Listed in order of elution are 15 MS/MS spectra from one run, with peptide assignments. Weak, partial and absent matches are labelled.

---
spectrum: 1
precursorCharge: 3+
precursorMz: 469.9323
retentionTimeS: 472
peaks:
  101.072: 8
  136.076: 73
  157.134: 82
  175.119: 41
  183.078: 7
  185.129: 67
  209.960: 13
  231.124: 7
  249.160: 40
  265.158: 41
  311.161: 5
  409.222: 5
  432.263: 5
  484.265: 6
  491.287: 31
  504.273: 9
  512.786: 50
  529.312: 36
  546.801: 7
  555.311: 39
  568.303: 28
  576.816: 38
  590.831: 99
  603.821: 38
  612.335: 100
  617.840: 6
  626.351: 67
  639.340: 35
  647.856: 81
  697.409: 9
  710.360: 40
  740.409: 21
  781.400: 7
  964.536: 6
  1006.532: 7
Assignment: LAAQGARPEAPK[+43.0058]R, more likely than not
Annotation:
y1: 175.12
y6: 740.41
y9(2+): 512.79
y10(2+): 576.82
y11(2+): 612.34
y12(2+): 647.86
b2: 185.13
y9-17(2+): 504.27
y10-17(2+): 568.30
y11-17(2+): 603.82
y12-17(2+): 639.34
a2: 157.13
Imm-Q: 101.07

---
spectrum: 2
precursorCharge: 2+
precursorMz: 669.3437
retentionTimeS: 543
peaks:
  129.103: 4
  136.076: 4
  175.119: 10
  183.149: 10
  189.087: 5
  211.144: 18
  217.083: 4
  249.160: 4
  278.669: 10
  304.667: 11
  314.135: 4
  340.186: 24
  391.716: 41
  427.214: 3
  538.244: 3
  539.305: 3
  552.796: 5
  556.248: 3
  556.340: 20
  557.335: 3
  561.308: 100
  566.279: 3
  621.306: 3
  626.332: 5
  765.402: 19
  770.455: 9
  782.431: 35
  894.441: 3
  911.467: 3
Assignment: SEPLEPEPGRAR, almost certain
Annotation:
y1: 175.12
y5: 556.34
y7: 782.43
y7(2+): 391.72
y8: 911.47
y10(2+): 561.31
b2: 217.08
b3: 314.14
b4: 427.21
y5-17: 539.31
y7-17: 765.40
y8-17: 894.44
y10-17(2+): 552.80
b5-18: 538.24
a2: 189.09
internal PL-28: 183.15
internal PL: 211.14
internal EPL: 340.19
internal PLEPE: 566.28

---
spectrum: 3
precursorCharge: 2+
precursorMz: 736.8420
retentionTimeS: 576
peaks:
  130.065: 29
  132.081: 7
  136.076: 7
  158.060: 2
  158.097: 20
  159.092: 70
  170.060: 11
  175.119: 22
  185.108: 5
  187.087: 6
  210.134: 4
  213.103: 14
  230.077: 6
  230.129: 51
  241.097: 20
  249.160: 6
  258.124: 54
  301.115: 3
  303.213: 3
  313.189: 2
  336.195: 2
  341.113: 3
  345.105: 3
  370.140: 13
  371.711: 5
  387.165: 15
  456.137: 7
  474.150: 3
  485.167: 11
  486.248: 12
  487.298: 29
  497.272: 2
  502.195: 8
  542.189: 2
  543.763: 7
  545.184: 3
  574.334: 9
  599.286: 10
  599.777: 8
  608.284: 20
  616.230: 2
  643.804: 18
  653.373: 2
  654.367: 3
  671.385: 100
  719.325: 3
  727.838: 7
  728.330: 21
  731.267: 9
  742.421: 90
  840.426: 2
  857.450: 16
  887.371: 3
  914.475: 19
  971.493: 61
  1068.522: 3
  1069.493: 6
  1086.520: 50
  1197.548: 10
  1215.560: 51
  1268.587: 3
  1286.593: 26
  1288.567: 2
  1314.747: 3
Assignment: WAEDGGDAPSPSKR, almost certain
Annotation:
y1: 175.12
y2: 303.21
y4: 487.30
y5: 574.33
y6: 671.39
y7: 742.42
y7(2+): 371.71
y8: 857.45
y9: 914.48
y10: 971.49
y10(2+): 486.25
y11: 1086.52
y11(2+): 543.76
y12: 1215.56
y12(2+): 608.28
y13: 1286.59
y13(2+): 643.80
b2: 258.12
b3: 387.17
b4: 502.20
b6: 616.23
b7: 731.27
y6-18: 653.37
y8-17: 840.43
y11-17: 1069.49
y12-18: 1197.55
y12-18(2+): 599.29
y12-17(2+): 599.78
y13-18: 1268.59
a2: 230.13
precursor-18(2+): 727.84
precursor-17(2+): 728.33
internal DGG: 230.08
internal GGDA: 301.12
internal PSK: 313.19
internal DGGD: 345.11
internal PSPSK: 497.27
Imm-W: 159.09

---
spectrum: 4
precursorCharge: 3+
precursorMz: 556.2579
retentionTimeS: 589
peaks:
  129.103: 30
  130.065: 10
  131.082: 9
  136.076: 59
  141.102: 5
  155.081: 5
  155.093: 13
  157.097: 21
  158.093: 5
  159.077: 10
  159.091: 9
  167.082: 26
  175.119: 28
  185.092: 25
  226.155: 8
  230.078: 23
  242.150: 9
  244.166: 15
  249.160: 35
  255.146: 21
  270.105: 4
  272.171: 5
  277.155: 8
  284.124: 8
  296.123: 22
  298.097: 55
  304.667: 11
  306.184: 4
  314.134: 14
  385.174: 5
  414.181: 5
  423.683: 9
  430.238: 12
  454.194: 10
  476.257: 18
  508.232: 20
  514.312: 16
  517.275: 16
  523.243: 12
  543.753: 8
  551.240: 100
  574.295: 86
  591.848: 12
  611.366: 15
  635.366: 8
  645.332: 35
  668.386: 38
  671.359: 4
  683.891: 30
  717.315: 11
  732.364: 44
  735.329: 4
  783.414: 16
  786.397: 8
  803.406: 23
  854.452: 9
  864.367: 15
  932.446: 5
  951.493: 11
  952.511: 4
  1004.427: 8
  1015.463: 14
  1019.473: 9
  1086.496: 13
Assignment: HC[+57.0215]PGVPSEASAGSGTPR, almost certain
Annotation:
y1: 175.12
y2: 272.17
y4: 430.24
y5: 517.28
y6: 574.30
y7: 645.33
y8: 732.36
y9: 803.41
y10: 932.45
y11: 1019.47
b2: 298.10
b5: 551.24
b7: 735.33
b8: 864.37
y1-17: 158.09
y2-17: 255.15
b7-18: 717.32
b8-18(2+): 423.68
b10-18: 1004.43
a2: 270.11
a5: 523.24
internal GV-28: 129.10
internal AS-28: 131.08
internal PG: 155.08
internal GV: 157.10
internal AS: 159.08
internal PS-18: 167.08
internal PS: 185.09
internal PSE-18: 296.12
internal PSE: 314.13
internal PSEA: 385.17
internal C[+57.0215]PGV: 414.18

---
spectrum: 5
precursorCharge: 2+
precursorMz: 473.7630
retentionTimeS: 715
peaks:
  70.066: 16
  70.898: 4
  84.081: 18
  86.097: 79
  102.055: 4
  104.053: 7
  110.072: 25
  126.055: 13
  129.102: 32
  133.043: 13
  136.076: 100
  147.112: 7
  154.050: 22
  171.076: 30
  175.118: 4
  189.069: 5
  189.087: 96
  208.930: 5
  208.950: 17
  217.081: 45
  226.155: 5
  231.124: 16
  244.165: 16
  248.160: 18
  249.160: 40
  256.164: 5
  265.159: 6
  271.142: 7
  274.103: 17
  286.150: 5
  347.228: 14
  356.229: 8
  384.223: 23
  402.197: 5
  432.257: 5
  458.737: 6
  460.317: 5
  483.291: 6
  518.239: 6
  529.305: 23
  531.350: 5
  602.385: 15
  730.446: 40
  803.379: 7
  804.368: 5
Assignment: SEGAAALVTK, almost certain
Annotation:
y1: 147.11
y2: 248.16
y3: 347.23
y4: 460.32
y5: 531.35
y6: 602.39
y8: 730.45
b2: 217.08
b3: 274.10
y1-18: 129.10
a2: 189.09
internal AAL: 256.16
internal GAAA: 271.14
Imm-K-17: 84.08
Imm-L/I: 86.10
Imm-E: 102.06

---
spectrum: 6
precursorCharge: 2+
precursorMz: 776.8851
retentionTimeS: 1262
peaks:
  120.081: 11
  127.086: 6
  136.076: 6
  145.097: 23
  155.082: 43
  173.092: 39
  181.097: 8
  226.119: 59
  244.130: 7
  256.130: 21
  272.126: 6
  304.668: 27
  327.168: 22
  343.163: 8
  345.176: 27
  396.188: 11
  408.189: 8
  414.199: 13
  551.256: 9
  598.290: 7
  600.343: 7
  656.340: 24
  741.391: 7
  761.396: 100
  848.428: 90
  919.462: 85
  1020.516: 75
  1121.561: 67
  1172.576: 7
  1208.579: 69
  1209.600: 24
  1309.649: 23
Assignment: ATATSTTASPLRDGFG, almost certain
Annotation:
y5: 551.26
y7: 761.40
y8: 848.43
y9: 919.46
y10: 1020.52
y11: 1121.56
y12: 1208.58
y13: 1309.65
b2: 173.09
b3: 244.13
b4: 345.18
b2-18: 155.08
b3-18: 226.12
b4-18: 327.17
b5-18: 414.20
a2: 145.10
internal ASP: 256.13
Imm-F: 120.08

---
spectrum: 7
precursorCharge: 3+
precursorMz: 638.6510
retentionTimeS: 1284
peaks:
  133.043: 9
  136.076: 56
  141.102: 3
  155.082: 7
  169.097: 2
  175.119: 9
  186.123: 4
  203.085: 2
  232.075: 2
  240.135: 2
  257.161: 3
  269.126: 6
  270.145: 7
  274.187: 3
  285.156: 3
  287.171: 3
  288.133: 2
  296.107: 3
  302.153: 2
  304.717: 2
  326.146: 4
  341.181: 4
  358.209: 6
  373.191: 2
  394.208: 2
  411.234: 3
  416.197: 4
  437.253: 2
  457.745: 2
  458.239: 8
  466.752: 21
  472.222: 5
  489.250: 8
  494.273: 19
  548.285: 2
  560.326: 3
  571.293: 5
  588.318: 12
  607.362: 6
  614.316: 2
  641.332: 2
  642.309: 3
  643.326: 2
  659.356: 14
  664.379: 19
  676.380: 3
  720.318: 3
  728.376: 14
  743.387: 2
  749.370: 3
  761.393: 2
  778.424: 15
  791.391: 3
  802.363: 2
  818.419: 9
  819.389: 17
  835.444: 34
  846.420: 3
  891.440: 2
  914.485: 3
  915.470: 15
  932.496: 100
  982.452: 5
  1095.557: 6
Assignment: [+57.0215]-TKAMVAC[+57.0215]YPGNGLGYVR, about even; TK[+57.0215]AMVAC[+57.0215]YPGNGLGYVR, less likely
Annotation (best match):
y1: 175.12
y2: 274.19
y3: 437.25
y4: 494.27
y5: 607.36
y6: 664.38
y7: 778.42
y8: 835.44
y9: 932.50
y9(2+): 466.75
y10: 1095.56
y10(2+): 548.29
b2: 287.17
b3: 358.21
b4: 489.25
b5: 588.32
b6: 659.36
b7: 819.39
b8: 982.45
y2-17: 257.16
y7-17: 761.39
y8-17: 818.42
y9-17: 915.47
y9-17(2+): 458.24
b2-17: 270.15
b3-17: 341.18
b4-17: 472.22
b5-17: 571.29
b7-17: 802.36
a5: 560.33
a7: 791.39
internal PG: 155.08
internal AM: 203.09
internal AC[+57.0215]: 232.08
internal PGN: 269.13
internal NGL: 285.16
internal AMV: 302.15
internal PGNG: 326.15
internal AMVA: 373.19
Imm-C(cam): 133.04
Imm-Y: 136.08

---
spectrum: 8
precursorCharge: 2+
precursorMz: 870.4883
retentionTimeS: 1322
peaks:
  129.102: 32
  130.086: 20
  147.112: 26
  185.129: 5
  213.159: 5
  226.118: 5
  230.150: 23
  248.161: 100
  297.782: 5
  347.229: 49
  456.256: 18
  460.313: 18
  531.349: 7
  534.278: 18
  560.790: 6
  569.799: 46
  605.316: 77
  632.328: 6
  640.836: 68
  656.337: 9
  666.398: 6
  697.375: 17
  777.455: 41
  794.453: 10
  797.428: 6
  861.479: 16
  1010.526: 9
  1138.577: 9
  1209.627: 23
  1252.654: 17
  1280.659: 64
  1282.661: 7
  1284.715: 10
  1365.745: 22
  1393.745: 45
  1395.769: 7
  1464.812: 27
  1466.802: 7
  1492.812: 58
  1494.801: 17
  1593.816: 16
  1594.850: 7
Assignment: GELRPLQSEGAAALVTK, almost certain
Annotation:
y1: 147.11
y2: 248.16
y3: 347.23
y4: 460.31
y5: 531.35
y13: 1284.72
y15(2+): 777.46
b4: 456.26
b6: 666.40
b7: 794.45
b9: 1010.53
b10(2+): 534.28
b11: 1138.58
b11(2+): 569.80
b12: 1209.63
b12(2+): 605.32
b13: 1280.66
b13(2+): 640.84
b14: 1393.75
b14(2+): 697.38
b15: 1492.81
b16(2+): 797.43
y1-18: 129.10
y1-17: 130.09
y2-18: 230.15
b11-18(2+): 560.79
a14: 1365.75
a15: 1464.81
precursor-18(2+): 861.48
internal AL: 185.13
internal LV: 213.16

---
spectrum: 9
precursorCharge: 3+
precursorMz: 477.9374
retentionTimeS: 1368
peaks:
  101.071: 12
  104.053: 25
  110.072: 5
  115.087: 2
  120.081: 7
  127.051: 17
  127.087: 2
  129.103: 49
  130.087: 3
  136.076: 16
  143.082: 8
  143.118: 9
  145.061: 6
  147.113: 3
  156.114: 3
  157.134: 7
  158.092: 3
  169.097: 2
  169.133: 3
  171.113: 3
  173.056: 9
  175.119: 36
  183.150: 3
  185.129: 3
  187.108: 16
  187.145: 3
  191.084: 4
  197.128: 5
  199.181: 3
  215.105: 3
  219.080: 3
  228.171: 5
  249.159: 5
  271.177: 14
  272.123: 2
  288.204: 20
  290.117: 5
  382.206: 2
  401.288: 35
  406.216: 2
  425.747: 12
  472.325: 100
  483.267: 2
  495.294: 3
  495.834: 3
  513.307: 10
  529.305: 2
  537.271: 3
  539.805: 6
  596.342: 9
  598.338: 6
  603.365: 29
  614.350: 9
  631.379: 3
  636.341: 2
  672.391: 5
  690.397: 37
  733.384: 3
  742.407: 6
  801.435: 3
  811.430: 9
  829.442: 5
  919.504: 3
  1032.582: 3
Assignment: GDVKLTQSMAIIR, almost certain
Annotation:
y1: 175.12
y2: 288.20
y3: 401.29
y4: 472.33
y5: 603.37
y6: 690.40
y8: 919.50
y9: 1032.58
b2: 173.06
b3: 272.12
b5: 513.31
b6: 614.35
b7: 742.41
b8: 829.44
y1-17: 158.09
y2-17: 271.18
y6-18: 672.39
y7-17: 801.44
b4-18: 382.21
b5-18: 495.29
b6-18: 596.34
b8-18: 811.43
b8-18(2+): 406.22
a2: 145.06
internal AI-28: 157.13
internal AI: 185.13
internal DV-28: 187.11
internal SM-28: 191.08
internal DV: 215.11
internal SM: 219.08
internal VK: 228.17
internal SMA: 290.12
Imm-Q: 101.07
Imm-M: 104.05

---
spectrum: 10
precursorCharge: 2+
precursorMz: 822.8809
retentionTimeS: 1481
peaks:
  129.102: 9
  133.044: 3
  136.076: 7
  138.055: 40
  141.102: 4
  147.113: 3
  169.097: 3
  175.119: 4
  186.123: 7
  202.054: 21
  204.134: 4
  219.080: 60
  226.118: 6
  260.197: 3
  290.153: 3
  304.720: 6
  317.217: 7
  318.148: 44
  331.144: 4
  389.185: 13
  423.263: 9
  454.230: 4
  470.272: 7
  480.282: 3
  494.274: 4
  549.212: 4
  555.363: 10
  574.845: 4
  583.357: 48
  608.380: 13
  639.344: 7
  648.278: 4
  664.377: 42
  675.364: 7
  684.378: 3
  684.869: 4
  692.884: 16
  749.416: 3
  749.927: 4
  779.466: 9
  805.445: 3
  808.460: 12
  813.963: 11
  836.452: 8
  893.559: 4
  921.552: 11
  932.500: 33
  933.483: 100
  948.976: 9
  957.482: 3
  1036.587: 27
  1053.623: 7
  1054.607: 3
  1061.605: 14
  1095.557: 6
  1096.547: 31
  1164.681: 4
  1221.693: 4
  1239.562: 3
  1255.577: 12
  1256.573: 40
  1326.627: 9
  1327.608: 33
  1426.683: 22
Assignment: AM[+15.9949]VAC[+57.0215]YPGN[+0.9840]GLGYVR, almost certain
Annotation:
y1: 175.12
y4: 494.27
y6: 664.38
y9: 933.48
y10: 1096.55
y11: 1256.57
y12: 1327.61
y13: 1426.68
b2: 219.08
b3: 318.15
b4: 389.19
b5: 549.21
b6-64: 648.28
a3: 290.15
internal VAC[+57.0215]: 331.14
Imm-C(cam): 133.04
Imm-Y: 136.08

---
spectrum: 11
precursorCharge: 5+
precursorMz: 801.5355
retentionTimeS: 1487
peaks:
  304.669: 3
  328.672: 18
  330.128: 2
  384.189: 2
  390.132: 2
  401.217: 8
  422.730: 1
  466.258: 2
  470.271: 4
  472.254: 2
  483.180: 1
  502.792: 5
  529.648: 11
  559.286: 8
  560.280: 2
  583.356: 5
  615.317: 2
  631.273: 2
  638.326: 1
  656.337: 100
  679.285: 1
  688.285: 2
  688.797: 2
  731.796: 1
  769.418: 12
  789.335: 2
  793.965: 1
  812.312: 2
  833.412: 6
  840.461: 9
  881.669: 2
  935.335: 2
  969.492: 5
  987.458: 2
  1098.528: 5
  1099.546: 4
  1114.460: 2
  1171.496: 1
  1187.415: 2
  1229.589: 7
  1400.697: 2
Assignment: QENQEAEREGGM[+15.9949]SC[+57.0215]SC[+57.0215]SSGSGEASAGLMEEALPSAPER isolated at M+2, highly likely
Annotation:
y3: 401.22
y4: 472.25
y5: 559.29
y6: 656.34
y6(2+): 328.67
y7: 769.42
y8: 840.46
y9: 969.49
y10: 1098.53
y11: 1229.59
b9: 1114.46
b10: 1171.50
b12(2+): 688.29
b13(2+): 731.80
b16(2+): 935.34
b22(2+): 1187.42
y3-17: 384.19
y6-18: 638.33
b4-17: 483.18
b7-17: 812.31
b12-18(2+): 679.29
internal EAE: 330.13
internal MEE: 390.13

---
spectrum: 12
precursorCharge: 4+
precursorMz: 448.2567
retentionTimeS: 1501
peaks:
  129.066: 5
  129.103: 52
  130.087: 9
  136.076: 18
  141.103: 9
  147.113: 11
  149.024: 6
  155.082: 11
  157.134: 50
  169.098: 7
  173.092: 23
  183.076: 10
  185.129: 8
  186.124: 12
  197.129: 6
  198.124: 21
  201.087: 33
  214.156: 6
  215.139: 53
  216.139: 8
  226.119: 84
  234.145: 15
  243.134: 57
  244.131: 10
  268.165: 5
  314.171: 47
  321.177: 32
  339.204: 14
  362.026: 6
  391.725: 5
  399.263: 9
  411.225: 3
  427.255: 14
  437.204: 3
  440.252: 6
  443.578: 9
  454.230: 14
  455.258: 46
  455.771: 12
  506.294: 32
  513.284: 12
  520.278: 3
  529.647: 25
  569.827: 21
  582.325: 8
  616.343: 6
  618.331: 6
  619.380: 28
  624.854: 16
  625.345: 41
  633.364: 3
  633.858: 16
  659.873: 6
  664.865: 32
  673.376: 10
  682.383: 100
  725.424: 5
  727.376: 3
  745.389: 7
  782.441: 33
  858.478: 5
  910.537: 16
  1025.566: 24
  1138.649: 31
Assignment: IEAIPQIDKYLK[+57.0215]SSK, more likely than not
Annotation:
y1: 147.11
y2: 234.15
y3: 321.18
y4: 506.29
y5: 619.38
y6: 782.44
y6(2+): 391.73
y7: 910.54
y7(2+): 455.77
y8: 1025.57
y8(2+): 513.28
y9: 1138.65
y9(2+): 569.83
y10(2+): 633.86
y11(2+): 682.38
y11(3+): 455.26
b2: 243.13
b3: 314.17
b4: 427.26
y1-18: 129.10
y1-17: 130.09
y10-18(2+): 624.85
y10-17(2+): 625.35
y11-18(2+): 673.38
a2: 215.14
a4: 399.26
internal AI-28: 157.13
internal EA-28: 173.09
internal EA-18: 183.08
internal AI: 185.13
internal PQ-28: 198.12
internal EA: 201.09
internal PQ: 226.12
internal DK: 244.13
internal IPQ: 339.20
internal EAIP: 411.23
internal PQID: 454.23
internal IDKY: 520.28
internal PQIDK: 582.33
internal PQIDKY: 745.39
Imm-Y: 136.08

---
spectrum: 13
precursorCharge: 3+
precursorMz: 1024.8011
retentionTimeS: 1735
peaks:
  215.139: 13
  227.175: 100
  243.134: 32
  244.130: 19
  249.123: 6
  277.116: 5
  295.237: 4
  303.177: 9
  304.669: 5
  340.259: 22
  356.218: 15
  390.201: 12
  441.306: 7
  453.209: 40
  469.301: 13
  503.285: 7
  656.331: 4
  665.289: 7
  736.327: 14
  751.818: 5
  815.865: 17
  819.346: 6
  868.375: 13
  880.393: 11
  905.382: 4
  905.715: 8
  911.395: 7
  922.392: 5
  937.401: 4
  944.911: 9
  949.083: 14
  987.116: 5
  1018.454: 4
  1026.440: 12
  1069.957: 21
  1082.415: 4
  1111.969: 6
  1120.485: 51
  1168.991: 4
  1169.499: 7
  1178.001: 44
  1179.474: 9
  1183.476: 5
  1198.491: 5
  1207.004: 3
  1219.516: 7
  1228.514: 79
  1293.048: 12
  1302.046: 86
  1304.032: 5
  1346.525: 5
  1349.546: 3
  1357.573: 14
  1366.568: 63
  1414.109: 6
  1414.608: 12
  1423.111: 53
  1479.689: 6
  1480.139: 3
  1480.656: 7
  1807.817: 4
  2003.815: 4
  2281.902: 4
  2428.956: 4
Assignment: LLLEFTDTSYEEKRYTC[+57.0215]GEAPDYDR isolated at M+1, almost certain
Annotation:
y3: 453.21
y5: 665.29
y6: 736.33
y8: 922.39
y9: 1082.42
y10: 1183.48
y11: 1346.53
y12(2+): 751.82
y13(2+): 815.87
y14(2+): 880.39
y15(2+): 944.91
y16(2+): 1026.44
y17(2+): 1069.96
y18(2+): 1120.49
y19(2+): 1178.00
y20(2+): 1228.51
y21(2+): 1302.05
y22(2+): 1366.57
y23(2+): 1423.11
y23(3+): 949.08
b2: 227.18
b3: 340.26
b4: 469.30
y18-17(2+): 1111.97
y19-18(2+): 1168.99
y19-17(2+): 1169.50
y20-18(2+): 1219.52
y21-18(2+): 1293.05
y22-18(2+): 1357.57
y23-18(2+): 1414.11
y23-17(2+): 1414.61
a4: 441.31
precursor-18(3+): 1018.45
internal LE-28: 215.14
internal LE: 243.13
internal FT: 249.12
internal EF: 277.12
internal LLE: 356.22
internal LEF: 390.20
internal LLEF: 503.29

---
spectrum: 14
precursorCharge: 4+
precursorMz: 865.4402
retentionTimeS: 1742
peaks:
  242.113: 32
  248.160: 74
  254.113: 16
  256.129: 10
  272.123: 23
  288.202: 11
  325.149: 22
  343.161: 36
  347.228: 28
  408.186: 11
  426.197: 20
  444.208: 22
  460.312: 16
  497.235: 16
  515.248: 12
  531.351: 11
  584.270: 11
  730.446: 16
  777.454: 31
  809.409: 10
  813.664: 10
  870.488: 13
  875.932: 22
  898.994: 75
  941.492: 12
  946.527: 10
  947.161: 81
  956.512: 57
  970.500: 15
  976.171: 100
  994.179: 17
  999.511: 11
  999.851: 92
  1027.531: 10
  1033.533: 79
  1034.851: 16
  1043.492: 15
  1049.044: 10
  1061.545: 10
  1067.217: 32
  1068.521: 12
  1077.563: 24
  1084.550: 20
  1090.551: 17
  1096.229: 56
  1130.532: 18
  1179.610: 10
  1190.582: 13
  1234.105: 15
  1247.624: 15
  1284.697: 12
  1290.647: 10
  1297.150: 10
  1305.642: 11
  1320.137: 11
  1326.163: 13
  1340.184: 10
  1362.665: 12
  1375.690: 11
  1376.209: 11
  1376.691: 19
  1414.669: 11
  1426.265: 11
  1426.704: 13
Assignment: ATSTTASPLRDGFGGQDGGELRPLQSEGAAALVTK, almost certain
Annotation:
y2: 248.16
y3: 347.23
y4: 460.31
y5: 531.35
y8: 730.45
y10: 946.53
y15(2+): 777.45
y17(2+): 870.49
y18(2+): 898.99
y19(2+): 956.51
y21(2+): 1049.04
y22(2+): 1077.56
y24(2+): 1179.61
y28(3+): 947.16
y29(3+): 976.17
y30(3+): 999.85
y31(3+): 1033.53
y32(3+): 1067.22
y33(3+): 1096.23
b13: 1305.64
b14: 1362.67
b3-18: 242.11
b4-18: 343.16
b5-18: 444.21
b6-18: 515.25
internal ASP: 256.13

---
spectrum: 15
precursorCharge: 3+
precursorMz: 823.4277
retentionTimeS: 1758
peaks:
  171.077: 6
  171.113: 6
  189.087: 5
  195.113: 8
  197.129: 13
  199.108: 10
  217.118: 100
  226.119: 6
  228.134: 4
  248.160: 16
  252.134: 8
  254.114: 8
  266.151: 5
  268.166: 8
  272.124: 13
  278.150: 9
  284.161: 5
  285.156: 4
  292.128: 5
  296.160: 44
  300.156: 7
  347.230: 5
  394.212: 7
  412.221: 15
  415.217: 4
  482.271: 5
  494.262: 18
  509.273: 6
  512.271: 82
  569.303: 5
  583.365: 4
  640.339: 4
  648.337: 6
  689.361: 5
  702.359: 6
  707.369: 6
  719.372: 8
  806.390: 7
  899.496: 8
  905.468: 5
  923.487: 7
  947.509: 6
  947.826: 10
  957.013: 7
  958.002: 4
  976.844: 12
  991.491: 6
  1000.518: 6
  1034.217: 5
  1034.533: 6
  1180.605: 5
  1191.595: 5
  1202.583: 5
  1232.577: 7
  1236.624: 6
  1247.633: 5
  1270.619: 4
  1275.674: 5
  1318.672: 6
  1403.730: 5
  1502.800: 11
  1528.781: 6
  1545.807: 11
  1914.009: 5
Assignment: DKYQLASGQK[+43.0058]GVQVPVSQPPTPT, less likely
Annotation:
y2: 217.12
y4: 415.22
y5: 512.27
y6: 640.34
y9: 923.49
b5: 648.34
b6: 719.37
b7: 806.39
b9: 991.49
b12: 1318.67
b14: 1545.81
y2-18: 199.11
y3-18: 300.16
y5-18: 494.26
y9-18: 905.47
b2-18: 226.12
b6-17: 702.36
b11-17: 1202.58
b14-17: 1528.78
internal PP: 195.11
internal VP: 197.13
internal VQ: 228.13
internal PVS-18: 266.15
internal PPT-18: 278.15
internal PVS: 284.16
internal GVQ: 285.16
internal YQ: 292.13
internal PPT: 296.16
internal PVSQ: 412.22
internal PVSQP: 509.27

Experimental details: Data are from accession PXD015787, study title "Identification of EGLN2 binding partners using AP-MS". The sample was obtained from Homo sapiens. GST pull-down from cell lysates; proteins reduced, alkylated and trypsin-digested overnight; peptides desalted and analysed by nanoLC-MS/MS on Easy nLC 1000 coupled to Q Exactive HF. Recorded for this sample: material: cell lysate GST pull-down; extract: GST affinity purification, tryptic peptides. Proteolysis was carried out with trypsin. MS/MS fragmentation: HCD.